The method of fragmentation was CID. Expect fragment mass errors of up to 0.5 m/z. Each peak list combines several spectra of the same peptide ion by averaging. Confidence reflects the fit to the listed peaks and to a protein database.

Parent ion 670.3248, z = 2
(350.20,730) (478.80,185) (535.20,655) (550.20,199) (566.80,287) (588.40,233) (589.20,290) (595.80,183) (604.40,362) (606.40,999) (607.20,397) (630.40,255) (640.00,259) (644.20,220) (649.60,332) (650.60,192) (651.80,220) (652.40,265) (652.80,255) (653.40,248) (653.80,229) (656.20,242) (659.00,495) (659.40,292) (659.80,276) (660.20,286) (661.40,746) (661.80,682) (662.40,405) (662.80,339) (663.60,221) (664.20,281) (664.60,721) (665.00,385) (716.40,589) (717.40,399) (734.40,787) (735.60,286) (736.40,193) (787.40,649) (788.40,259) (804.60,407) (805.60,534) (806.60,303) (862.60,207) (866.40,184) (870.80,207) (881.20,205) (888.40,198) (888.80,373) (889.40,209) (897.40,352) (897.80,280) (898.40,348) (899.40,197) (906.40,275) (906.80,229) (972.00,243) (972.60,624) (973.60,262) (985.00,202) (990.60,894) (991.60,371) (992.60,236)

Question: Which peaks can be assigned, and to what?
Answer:
  350.20 y3
  535.20 y5
  588.40 b5-18
  606.40 y6 or b5
  661.40 precursor-18(2+)
  734.40 y7
  735.60 y7 iso1
  805.60 b7
  806.60 b7 iso1
  862.60 b8
  990.60 b9
  991.60 b9 iso1

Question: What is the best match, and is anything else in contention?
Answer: EILHLQAGQC[Carbamidomethyl]GN
Confidence: secure, 99%